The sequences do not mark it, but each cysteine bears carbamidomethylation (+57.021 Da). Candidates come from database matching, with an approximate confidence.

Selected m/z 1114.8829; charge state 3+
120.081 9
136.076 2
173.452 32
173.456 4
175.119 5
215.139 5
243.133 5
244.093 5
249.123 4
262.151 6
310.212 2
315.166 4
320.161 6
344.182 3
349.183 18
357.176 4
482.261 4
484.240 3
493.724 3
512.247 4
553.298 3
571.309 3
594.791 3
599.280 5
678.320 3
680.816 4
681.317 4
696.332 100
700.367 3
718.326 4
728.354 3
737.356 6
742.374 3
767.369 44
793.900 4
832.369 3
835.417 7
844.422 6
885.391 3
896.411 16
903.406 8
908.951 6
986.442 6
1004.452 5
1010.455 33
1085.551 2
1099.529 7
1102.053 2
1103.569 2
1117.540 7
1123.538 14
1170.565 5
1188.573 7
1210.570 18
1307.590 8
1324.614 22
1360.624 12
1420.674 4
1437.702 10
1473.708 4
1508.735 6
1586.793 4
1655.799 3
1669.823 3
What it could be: {"IETGTDTNATLAGDIITFALNSLNEAPSYSSR": 0.99}
Precursor mass error: +0.2 ppm | Backbone bonds with an ion: 26 of 31 | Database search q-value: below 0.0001 | Observed mass: 3341.627 Da | Stretches of unproven order: I1-E2, G4-T7, G13-D14
Peak assignments:
120.081	imm. F
136.076	imm. Y
175.119	y1
215.139	a2
243.133	b2
244.093	internal-NE
249.123	internal-TF
262.151	y2
315.166	internal-LNS
320.161	internal-TFA
344.182	b3
349.183	y3
357.176	internal-LNE
484.240	b5-H2O
512.247	y4
599.280	y5
678.320	y6-H2O
696.332	y6
718.326	b7
767.369	y7
832.369	b8
885.391	b9-H2O
896.411	y8
903.406	b9
986.442	b10-H2O
1004.452	b10
1010.455	y9
1099.529	b11-H2O
1117.540	b11
1123.538	y10
1170.565	b12-H2O
1188.573	b12
1210.570	y11
1307.590	y12-NH3
1324.614	y12
1360.624	b14
1420.674	y13-NH3
1437.702	y13
1473.708	b15
1508.735	y14
1586.793	b16
1655.799	y15
1669.823	b17-H2O

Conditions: Species listed for the study: Sulfurospirillum multivorans and Sulfurospirillum cavolei NBRC 109482. Experimental condition: material: cells; extract: crude extract, short SDS gel cleanup. enzyme=trypsin. MS2 spectra: HCD, acquired on Orbitrap Fusion.